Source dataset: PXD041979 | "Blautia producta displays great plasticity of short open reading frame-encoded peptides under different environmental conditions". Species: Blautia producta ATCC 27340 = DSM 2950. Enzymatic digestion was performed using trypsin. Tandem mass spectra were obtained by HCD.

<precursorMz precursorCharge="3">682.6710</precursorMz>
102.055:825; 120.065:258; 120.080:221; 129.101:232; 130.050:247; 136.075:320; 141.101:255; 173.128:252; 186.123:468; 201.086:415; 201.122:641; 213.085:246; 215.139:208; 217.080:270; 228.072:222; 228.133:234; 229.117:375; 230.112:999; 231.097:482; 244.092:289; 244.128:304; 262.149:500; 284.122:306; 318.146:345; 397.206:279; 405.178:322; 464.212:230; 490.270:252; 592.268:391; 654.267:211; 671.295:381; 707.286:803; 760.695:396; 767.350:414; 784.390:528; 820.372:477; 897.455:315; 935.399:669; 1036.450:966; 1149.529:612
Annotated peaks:
262.149,y2
464.212,y4
592.268,y5
707.286,y6
820.372,y7
935.399,y8
1036.450,y9
1149.529,y10
228.133,b2
671.295,b6
784.390,b7
897.455,b8
654.267,b6-NH3
767.350,b7-NH3
201.086,EA internal
201.122,DI-CO internal
215.139,LT internal
217.080,TD internal
229.117,DI internal
244.092,NE internal
102.055,Imm-E
Top hit: INEAENILLTDIDQSDSR
Assignment confidence: very strong
Modified residues: none | Chemical formula: C84H140N24O35 | Calculated monoisotopic mass: 2044.9913 Da | Explained intensity: 60% | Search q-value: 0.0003 | Source protein: Uncharacterized protein (GXM18_12415, A0ABX6JAC6) | Location: 57-74 | Taxon: Blautia producta | Neutral mass: 2044.991 Da